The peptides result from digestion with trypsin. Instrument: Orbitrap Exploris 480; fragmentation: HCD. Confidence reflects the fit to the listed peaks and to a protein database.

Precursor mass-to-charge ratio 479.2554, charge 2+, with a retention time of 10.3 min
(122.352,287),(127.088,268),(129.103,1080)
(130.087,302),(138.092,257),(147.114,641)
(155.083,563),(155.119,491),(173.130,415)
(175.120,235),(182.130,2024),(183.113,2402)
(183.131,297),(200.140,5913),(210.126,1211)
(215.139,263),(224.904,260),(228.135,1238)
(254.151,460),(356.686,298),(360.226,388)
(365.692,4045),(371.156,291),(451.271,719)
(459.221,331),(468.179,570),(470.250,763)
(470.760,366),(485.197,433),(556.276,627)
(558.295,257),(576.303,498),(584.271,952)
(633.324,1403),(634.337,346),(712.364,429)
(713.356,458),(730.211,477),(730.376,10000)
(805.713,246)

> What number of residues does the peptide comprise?
It has 9 residues.

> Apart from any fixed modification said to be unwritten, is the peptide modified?
The answer is no.

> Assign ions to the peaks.
y1 +K 147.114, y3 +NV 360.226, y5 +TD 576.303, y6 +G 633.324, y7 +P 730.376, y7++ 365.692, b2 +QV 228.135, y1-H2O 129.103, y1-NH3 130.087, y5-H2O 558.295, y7-H2O 712.364, y7-NH3 713.356, y7-H2O++ 356.686, b2-H2O 210.126, a2 200.140, prec-H2O++ 470.250, PG-CO internal 127.088, PG internal 155.083, VPG internal 254.151, PGTD internal 371.156, PGTDNV internal 584.271

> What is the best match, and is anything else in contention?
1) QVPGTDNVK, probability 0.99

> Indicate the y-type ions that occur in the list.
y1, y3, y5, y6 and y7.

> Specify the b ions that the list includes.
b2.

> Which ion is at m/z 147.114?
The peak at m/z 147.114 is assigned to y1, which represents the last residue (K), charge 1+.

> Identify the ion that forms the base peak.
What appears at m/z 730.376 is y7, namely the last 7 residues (PGTDNVK), charge 1+.